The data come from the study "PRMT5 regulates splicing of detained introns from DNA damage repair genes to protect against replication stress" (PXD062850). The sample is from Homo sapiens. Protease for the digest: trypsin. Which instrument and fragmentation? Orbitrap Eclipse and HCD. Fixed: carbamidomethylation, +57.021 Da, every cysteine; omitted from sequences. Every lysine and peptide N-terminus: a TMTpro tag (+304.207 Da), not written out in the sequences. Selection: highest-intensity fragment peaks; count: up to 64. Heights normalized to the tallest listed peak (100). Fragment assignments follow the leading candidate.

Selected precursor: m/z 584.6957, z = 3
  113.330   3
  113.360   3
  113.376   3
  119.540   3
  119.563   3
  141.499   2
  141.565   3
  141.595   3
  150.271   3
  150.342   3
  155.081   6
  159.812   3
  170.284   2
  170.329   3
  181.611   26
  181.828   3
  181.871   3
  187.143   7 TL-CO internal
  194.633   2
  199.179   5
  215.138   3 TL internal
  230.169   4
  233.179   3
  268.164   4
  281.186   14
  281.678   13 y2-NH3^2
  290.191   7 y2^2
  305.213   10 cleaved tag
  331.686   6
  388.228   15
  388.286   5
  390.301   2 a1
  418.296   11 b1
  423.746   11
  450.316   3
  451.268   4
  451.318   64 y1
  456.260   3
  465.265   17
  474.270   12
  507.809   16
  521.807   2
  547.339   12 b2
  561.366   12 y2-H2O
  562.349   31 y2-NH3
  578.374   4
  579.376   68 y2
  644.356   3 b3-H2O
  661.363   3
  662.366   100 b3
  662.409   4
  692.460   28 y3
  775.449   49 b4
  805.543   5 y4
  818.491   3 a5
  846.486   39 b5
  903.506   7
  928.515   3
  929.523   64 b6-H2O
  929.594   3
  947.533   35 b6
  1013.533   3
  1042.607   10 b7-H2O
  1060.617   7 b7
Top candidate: LEDLATLIQK (0.99)
Modifications: only the fixed ones | Calculated monoisotopic mass: 1751.0690 Da | Error: -2.1 ppm | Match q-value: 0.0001 | From protein: Unconventional myosin-Ib (MYO1B, O43795) | Residues: 704-713 | Taxon: Homo sapiens | Neutral mass: 1751.065 Da